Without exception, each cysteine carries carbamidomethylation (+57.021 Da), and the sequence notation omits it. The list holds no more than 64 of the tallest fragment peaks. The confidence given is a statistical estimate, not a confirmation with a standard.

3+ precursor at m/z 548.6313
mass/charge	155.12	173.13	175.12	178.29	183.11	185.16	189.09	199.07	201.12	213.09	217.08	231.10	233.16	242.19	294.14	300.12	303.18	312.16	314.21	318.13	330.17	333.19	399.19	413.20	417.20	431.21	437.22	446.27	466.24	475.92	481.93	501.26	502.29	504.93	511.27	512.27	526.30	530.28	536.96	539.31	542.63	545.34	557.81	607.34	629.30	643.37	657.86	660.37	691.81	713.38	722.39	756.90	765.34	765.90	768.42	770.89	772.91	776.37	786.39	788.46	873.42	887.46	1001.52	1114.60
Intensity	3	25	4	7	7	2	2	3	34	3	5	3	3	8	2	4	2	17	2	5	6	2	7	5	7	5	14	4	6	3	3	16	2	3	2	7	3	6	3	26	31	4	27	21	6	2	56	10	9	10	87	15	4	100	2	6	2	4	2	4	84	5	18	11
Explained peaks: 173.13 (a2) | 175.12 (y1) | 183.11 (b2-H2O) | 189.09 (internal-SE-CO) | 199.07 (internal-SE-H2O) | 201.12 (b2) | 213.09 (internal-ET-H2O) | 217.08 (internal-SE) | 231.10 (internal-ET) | 242.19 (internal-IK) | 300.12 (internal-SET-H2O) | 303.18 (y2) | 312.16 (b3-H2O) | 314.21 (internal-TVI) | 318.13 (internal-SET) | 330.17 (b3) | 413.20 (b4-H2O) | 417.20 (internal-SETV) | 431.21 (b4) | 437.22 (y6^2) | 466.24 (y3) | 481.93 (y11^3) | 501.26 (y7^2) | 502.29 (a5) | 512.27 (b5-H2O) | 530.28 (b5) | 542.63 (precursor-H2O^3) | 557.81 (y8^2) | 607.34 (y9^2) | 629.30 (y4) | 643.37 (b6) | 657.86 (y10^2) | 713.38 (y11-H2O^2) | 722.39 (y11^2) | 756.90 (y12-H2O^2) | 765.90 (y12^2) | 776.37 (y5) | 873.42 (y6) | 1001.52 (y7) | 1114.60 (y8)
Rank 1: LSETVIKPFYYQR (very high)
Chemical formula: C78H118N18O21; Explained intensity: 85%; Bonds covered: 12 of 12; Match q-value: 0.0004; Protein: Valine--pyruvate aminotransferase (avtA, P09053); Precursor neutral mass: 1642.872 Da

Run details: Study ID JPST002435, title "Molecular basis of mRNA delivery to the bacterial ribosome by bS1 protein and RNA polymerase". The biological source of the sample is Escherichia coli. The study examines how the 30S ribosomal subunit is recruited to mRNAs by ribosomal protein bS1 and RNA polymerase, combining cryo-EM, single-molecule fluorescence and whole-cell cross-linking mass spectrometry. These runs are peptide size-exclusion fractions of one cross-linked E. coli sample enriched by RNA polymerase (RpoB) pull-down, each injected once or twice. Sample details: fraction: peptide SEC fraction 11. Protein digestion was performed with trypsin. Acquisition was done on Orbitrap Fusion Lumos.